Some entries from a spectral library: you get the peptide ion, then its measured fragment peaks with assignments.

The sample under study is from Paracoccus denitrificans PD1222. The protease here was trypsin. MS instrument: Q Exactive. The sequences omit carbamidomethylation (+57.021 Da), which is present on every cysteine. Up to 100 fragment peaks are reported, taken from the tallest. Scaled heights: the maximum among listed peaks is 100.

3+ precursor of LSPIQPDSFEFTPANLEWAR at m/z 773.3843
159.092 | 2% immonium W
169.097 | 13% int PA
171.114 | 2% int TP-28
173.129 | 5% a2
175.120 | 13% y1
176.108 | 2%
183.150 | 20% int PI-28
187.145 | 7%
197.129 | 2%
199.109 | 2% int TP
199.181 | 2%
200.140 | 2% int NL-28
201.124 | 5% b2
211.145 | 13% int PI
213.087 | 8% int PD
221.129 | 3% int FT-28
228.135 | 2% int NL
228.170 | 3%
230.115 | 2%
235.108 | 2% int SF
242.150 | 5% int IQ
246.156 | 4% y2
249.124 | 5% int FT
277.119 | 7% int FE
280.166 | 6% b3-18
283.141 | 9% int PAN
288.205 | 2%
298.177 | 5% b3
300.121 | 8% int PDS
311.208 | 2%
326.172 | 3%
339.203 | 34% int PIQ
360.158 | 2%
375.236 | 3%
383.266 | 2% a4
401.183 | 2%
411.261 | 2% b4
419.194 | 2%
426.236 | 6% int SPIQ
429.179 | 2%
432.237 | 16% y3
447.184 | 2%
470.242 | 2% y8-17^2
478.752 | 25% y8^2
493.246 | 2%
503.729 | 2%
528.278 | 2%
529.272 | 2% y9^2
539.319 | 10% b5
540.208 | 2%
545.341 | 7%
548.243 | 4%
556.809 | 2%
558.220 | 2%
561.278 | 11% y4
576.229 | 13% int PDSFE
593.803 | 2% y10-18^2
620.301 | 2%
643.343 | 2%
673.401 | 5%
674.360 | 10% y5
680.341 | 2%
695.312 | 2%
707.378 | 2%
723.301 | 5% int PDSFEF
788.409 | 22% y6
799.378 | 3%
802.438 | 6%
806.328 | 2%
807.460 | 2%
808.432 | 2%
824.344 | 2%
850.953 | 5%
859.446 | 15% y7
862.446 | 2%
870.410 | 2%
881.422 | 2% y15-18^2
896.410 | 2%
914.436 | 6%
931.484 | 7%
939.481 | 5% y8-17
940.470 | 2%
956.496 | 100% y8
974.474 | 2%
975.530 | 2%
983.497 | 2%
985.503 | 2% b9
1013.511 | 2%
1035.529 | 2%
1057.544 | 15% y9
1072.531 | 6%
1078.551 | 8%
1092.593 | 2%
1093.582 | 2%
1096.532 | 2% b10-18
1114.541 | 7% b10
1115.560 | 5%
1163.581 | 2%
1204.617 | 9% y10
1333.650 | 2% y11
Conf.: 0.99

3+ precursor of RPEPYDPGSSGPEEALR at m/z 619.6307
129.103 | 5%
136.076 | 8% immonium Y
143.118 | 2%
145.061 | 1% int GS
147.113 | 3%
155.082 | 15% int PG
157.061 | 3%
157.134 | 6% int AL-28
171.113 | 6%
173.092 | 3%
175.086 | 1%
175.119 | 17% y1
185.092 | 2% int DP-28
185.128 | 3% int AL
187.071 | 4%
199.108 | 9% int PE-28
200.140 | 7%
209.140 | 3%
213.087 | 2% int DP
214.082 | 3%
214.118 | 3%
215.139 | 3%
224.103 | 8% int PGS-18
227.103 | 4% int PE
228.134 | 2%
237.134 | 2% b2-17
242.114 | 8% int PGS
242.149 | 6%
254.162 | 15% b2
257.141 | 5%
283.141 | 2%
285.135 | 6%
285.193 | 2%
288.203 | 4% y2
293.124 | 4%
300.155 | 1%
311.135 | 3%
313.187 | 4%
350.147 | 2%
356.147 | 1% int PEE
357.176 | 2%
357.693 | 33% y6^2
359.240 | 10% y3
365.193 | 3% b3-18
371.193 | 2%
371.241 | 3%
376.152 | 6% int PYD
383.204 | 14% b3
386.203 | 4% y7^2
420.223 | 3%
421.210 | 4% y8-17^2
428.203 | 5% b7^2
455.226 | 1%
456.716 | 4% b8^2
470.270 | 2% y4-18
477.724 | 3%
480.257 | 4% b4
488.283 | 16% y4
491.225 | 3% b9-18^2
518.263 | 5%
532.266 | 5%
541.267 | 10% y11-18^2
550.273 | 13% y11^2
558.302 | 3%
599.318 | 3% y5-18
601.293 | 3%
615.323 | 3% a5
617.326 | 11% y5
643.321 | 10% b5
660.348 | 1%
686.362 | 4%
710.299 | 1%
714.380 | 36% y6
740.337 | 3% b6-18
741.322 | 6% b6-17
747.346 | 1%
758.347 | 100% b6
771.400 | 34% y7
811.345 | 3%
812.342 | 5%
840.426 | 2% y8-18
858.433 | 25% y8
867.410 | 4%
909.449 | 3%
912.423 | 16% b8
925.422 | 3%
945.464 | 10% y9
954.466 | 8%
966.455 | 3%
981.446 | 5% b9-18
984.479 | 5% y10-18
999.453 | 4% b9
1002.486 | 12% y10
1053.484 | 5%
1064.535 | 2%
1081.518 | 3%
1086.483 | 1% b10
1099.539 | 7% y11
1125.495 | 2% b11-18
1143.516 | 5% b11
Conf.: 0.99